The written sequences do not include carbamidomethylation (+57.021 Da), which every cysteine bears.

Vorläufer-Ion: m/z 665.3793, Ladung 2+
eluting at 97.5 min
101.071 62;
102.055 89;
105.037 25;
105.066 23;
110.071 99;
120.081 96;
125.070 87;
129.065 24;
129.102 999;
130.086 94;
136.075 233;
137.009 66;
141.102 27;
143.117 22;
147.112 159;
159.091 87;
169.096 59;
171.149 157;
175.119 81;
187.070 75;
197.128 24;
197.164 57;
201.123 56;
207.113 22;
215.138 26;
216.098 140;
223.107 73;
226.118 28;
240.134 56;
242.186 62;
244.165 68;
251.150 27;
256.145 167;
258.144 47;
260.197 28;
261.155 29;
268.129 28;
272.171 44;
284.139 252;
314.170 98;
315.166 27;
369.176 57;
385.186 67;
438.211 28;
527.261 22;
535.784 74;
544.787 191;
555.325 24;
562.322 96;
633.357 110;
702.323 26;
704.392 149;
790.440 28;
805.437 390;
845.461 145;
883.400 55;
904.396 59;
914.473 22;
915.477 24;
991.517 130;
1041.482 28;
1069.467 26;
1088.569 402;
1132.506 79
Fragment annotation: y1 at 147.112; y2 at 260.197; y5 at 562.322; y6 at 633.357; y7 at 704.392; y8 at 805.437; y9 at 991.517; y10 at 1088.569; y10(2+) at 544.787; b2 at 242.186; b10(2+) at 535.784; y1-H2O at 129.102; y1-NH3 at 130.086; internal-PWT at 385.186; internal-PWTAA at 527.261; Imm-Q at 101.071; Imm-W at 159.091
Peptide matches:
1. KIPWTAASSQLK (0.99)
Modifications: none
Error: -0.9 ppm

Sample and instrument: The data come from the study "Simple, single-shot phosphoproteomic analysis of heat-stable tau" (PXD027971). Species in the dataset: Macaca mulatta and Rattus norvegicus. Sample conditions: material: dorsolateral prefrontal cortex; time: 25.3 years of age; age group: aged; extract: heat-stable fraction, total lysate (unenriched). Digestion was done with trypsin. Spectra were acquired on Q Exactive.